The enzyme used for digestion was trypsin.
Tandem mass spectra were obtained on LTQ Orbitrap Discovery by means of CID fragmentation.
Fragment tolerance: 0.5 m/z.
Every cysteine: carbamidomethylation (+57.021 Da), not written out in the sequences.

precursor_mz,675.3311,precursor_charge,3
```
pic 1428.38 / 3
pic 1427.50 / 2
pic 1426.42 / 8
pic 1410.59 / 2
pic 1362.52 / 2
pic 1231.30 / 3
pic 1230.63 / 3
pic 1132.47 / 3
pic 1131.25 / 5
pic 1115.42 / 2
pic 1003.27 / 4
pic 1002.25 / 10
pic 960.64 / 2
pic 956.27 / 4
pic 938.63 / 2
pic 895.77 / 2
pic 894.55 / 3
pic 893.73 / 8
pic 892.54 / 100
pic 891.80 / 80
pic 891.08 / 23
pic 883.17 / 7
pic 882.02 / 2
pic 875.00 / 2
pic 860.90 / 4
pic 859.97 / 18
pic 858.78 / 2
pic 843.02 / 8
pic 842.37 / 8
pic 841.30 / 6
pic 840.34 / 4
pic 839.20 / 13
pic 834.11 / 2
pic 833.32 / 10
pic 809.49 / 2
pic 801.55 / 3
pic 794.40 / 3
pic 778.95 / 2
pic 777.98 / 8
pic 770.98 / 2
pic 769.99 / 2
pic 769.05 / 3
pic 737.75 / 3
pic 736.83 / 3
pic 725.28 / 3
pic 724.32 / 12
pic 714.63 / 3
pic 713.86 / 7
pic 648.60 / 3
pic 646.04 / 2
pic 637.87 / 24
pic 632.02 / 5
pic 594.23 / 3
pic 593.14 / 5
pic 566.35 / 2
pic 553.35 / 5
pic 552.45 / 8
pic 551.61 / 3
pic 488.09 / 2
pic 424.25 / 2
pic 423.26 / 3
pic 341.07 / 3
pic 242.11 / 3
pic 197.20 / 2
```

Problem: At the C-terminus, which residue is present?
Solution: Arginine [R].

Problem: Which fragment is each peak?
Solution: y3+ +M(ox)TR = 423.26, y6+ +GDE = 724.32, y7+ +D = 839.20, y8+ +M(diox) = 1002.25, y9+ +E = 1131.25, y9++ = 566.35, y12+ +PVV = 1426.42, y12++ = 713.86, y13++ +K = 777.98, y14++ +E = 842.37, y15++ +V = 891.80, y16+++ +K = 637.87, b2+ +IK = 242.11, b3+ +V = 341.07, b7+ = 794.40, b10++ +VEM(diox) = 593.14, b13++ +DGD = 736.83, b14++ +E = 801.55, b15++ +M(ox) = 875.00, y14-H2O++ = 833.32, y6+ isotope = 725.28, y7+ isotope = 840.34, y8+ isotope = 1003.27, y12+ isotope = 1427.50

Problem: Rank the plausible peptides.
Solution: IKVEKPVVEM(diox)DGDEM(ox)TR
Confidence in the match: strong